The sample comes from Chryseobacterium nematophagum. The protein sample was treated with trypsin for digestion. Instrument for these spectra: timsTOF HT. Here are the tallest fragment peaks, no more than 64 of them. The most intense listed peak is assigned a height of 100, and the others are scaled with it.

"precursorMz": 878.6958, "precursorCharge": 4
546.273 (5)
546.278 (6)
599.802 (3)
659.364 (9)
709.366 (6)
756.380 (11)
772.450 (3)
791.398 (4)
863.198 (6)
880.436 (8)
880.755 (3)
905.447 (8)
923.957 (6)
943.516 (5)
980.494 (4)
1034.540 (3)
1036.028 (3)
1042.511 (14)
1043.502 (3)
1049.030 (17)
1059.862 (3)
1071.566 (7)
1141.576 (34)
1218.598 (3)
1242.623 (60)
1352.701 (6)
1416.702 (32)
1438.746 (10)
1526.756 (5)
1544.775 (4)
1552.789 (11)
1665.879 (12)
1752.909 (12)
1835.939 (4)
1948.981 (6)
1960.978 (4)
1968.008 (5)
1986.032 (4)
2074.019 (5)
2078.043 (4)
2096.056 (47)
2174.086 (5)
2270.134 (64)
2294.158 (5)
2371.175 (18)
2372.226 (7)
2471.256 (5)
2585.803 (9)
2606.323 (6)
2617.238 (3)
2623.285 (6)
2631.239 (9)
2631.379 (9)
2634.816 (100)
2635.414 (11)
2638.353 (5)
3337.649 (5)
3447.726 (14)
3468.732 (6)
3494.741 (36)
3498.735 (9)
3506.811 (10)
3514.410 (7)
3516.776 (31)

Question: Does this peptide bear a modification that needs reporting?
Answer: Yes, this peptide has oxidation on M22.

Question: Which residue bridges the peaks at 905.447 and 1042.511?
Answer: The gap is 137.064, which matches histidine (H), residue mass 137.059.

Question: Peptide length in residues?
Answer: Length: 31 residues.

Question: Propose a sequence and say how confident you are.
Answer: TGTNDRFIHVTPVNLSTNQPTM[Oxidation]QGNIIHAYR (prob. 0.99)

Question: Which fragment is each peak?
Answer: 546.278 y4, 659.364 y5, 772.450 y6, 943.516 y8, 1071.566 y9, 1218.598 y10, 1416.702 y12, 1544.775 y13, 880.436 y15^2+, 923.957 y16^2+, 980.494 y17^2+, 2074.019 y18, 2270.134 y20, 2371.175 y21, 905.447 b8, 1042.511 b9, 1141.576 b10, 1242.623 b11, 1438.746 b13, 1552.789 b14, 1665.879 b15, 1752.909 b16, 1968.008 b18, 2096.056 b19, 2294.158 b21, 3337.649 b30, 1352.701 y12-64, 1526.756 y13-18, 1835.939 b17-18, 2078.043 b19-18

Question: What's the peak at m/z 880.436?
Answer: Ion y15^2+ is the peak at m/z 880.436: the last 15 residues (TNQPTMQGNIIHAYR), charge 2+.

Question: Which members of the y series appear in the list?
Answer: y4, y5, y6, y8, y9, y10, y12, y13, y15, y16, y17, y18, y20 and y21.